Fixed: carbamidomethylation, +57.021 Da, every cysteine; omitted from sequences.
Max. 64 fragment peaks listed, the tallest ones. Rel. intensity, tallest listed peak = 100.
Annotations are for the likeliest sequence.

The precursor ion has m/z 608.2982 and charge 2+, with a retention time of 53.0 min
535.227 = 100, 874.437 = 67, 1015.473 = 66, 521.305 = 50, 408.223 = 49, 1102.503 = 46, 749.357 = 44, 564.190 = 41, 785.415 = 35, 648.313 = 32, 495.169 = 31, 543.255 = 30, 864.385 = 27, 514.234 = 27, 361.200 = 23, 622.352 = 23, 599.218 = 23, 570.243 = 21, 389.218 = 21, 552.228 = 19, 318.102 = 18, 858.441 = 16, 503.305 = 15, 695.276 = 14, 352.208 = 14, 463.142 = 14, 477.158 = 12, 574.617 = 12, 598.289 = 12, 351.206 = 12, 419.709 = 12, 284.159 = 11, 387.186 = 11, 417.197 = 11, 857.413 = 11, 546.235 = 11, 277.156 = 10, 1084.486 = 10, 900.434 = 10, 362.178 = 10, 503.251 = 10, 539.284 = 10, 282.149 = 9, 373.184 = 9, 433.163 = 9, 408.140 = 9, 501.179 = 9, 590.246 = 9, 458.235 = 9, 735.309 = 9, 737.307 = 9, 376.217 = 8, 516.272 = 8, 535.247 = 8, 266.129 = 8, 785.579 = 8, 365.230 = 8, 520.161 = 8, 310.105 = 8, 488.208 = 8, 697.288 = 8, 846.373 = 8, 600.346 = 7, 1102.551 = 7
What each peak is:
351.206,y3
408.223,y4
495.169,DDYT internal
521.305,y5
622.352,y6
695.276,b6
785.415,y7
900.434,y8
1015.473,y9
1084.486,y10-H2O
1102.503,y10
Suggested sequence: LSDDYTIGFGK (98%)
Elemental formula: C55H82N12O19 | Precursor mass error: -0.1 ppm | Bonds covered: 8 of 10 | Neutral mass: 1214.582 Da | Order not fixed by the main ion series: F9-K11

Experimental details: Protein cleavage by trypsin. The peptides were measured on timsTOF Pro.